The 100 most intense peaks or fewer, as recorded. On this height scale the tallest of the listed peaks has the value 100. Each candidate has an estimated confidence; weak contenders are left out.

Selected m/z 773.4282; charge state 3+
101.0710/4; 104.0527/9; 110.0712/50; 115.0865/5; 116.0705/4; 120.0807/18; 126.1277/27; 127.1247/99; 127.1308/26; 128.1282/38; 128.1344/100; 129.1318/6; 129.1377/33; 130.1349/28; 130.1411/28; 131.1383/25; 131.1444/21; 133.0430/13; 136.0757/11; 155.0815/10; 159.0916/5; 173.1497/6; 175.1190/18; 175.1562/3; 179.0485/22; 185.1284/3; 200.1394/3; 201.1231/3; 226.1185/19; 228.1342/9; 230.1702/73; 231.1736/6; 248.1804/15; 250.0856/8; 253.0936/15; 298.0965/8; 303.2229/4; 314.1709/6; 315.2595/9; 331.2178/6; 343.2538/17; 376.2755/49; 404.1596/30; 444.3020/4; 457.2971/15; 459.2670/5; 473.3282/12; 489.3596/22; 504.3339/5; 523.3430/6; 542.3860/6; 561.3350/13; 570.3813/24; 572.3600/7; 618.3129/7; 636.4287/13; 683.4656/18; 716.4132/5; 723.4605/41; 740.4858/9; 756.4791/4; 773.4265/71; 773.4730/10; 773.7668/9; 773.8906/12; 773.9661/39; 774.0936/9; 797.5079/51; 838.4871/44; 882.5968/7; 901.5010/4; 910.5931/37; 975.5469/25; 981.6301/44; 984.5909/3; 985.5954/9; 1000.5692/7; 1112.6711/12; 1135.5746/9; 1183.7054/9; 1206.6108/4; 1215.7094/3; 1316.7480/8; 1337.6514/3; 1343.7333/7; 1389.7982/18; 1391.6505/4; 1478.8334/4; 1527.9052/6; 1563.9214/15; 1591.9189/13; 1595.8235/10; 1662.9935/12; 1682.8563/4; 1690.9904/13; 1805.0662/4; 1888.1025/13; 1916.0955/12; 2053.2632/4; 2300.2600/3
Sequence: [TMT6plex]-LNLIGGLAMAC[Carbamidomethyl]HDSFLK[TMT6plex] (99%)
Elemental formula: C98[13C]8H174N24[15N]2O27S2
Theoretical neutral mass: 2317.2692 Da
Precursor error: -2.8 ppm
Share of listed intensity explained: 72%
Bonds covered: 16 of 16
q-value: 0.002
From protein: Protein S100-A11 (S100A11, P31949)
Residues: 81-97
Taxon: Homo sapiens
Precursor neutral mass: 2317.263 Da
Cleavage: one end was not made by the enzyme
Residues whose order the peaks leave open: none
Assigned peaks: imm(M) 104.0527; imm(H) 110.0712; imm(F) 120.0807; reporter 126.1277; reporter 127.1247; reporter 127.1308; reporter 128.1282; reporter 128.1344; reporter 129.1318; reporter 129.1377; reporter 130.1349; reporter 130.1411; reporter 131.1383; reporter 131.1444; imm(C(cam)) 133.0430; int(LA) 185.1284; int(NL-CO) 200.1394; int(NL) 228.1342; cleaved tag 230.1702; cleaved tag iso1 231.1736; int(HD) 253.0936; int(C[Carbamidomethyl]H) 298.0965; a1+ 315.2595; b1+ 343.2538; y1+ 376.2755; b2+ 457.2971; y2+ 489.3596; a3+ 542.3860; b3+ 570.3813; y3+ 636.4287; b4+ 683.4656; y4+ 723.4605; b5+ 740.4858; precursor+++ 773.4265; precursor+++ iso1 773.7668; b6+ 797.5079; y5+ 838.4871; a7+ 882.5968; b7+ 910.5931; y6+ 975.5469; b8+ 981.6301; b9+ 1112.6711; y7+ 1135.5746; b10+ 1183.7054; y8+ 1206.6108; y9+ 1337.6514; b11+ 1343.7333; b13+ 1595.8235; b14+ 1682.8563

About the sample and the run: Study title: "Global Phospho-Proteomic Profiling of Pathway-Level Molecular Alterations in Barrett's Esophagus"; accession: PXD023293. Organism: Homo sapiens. Experimental condition: material: esophageal biopsy; multiplexed: Barrett's esophagus, paired adjacent normal and non-Barrett's control biopsies. Proteins were subjected to digestion with trypsin. Acquired on Q Exactive HF-X. Peaks come from MaxQuant's processed lists, in which most multiply charged fragments are given as 1+.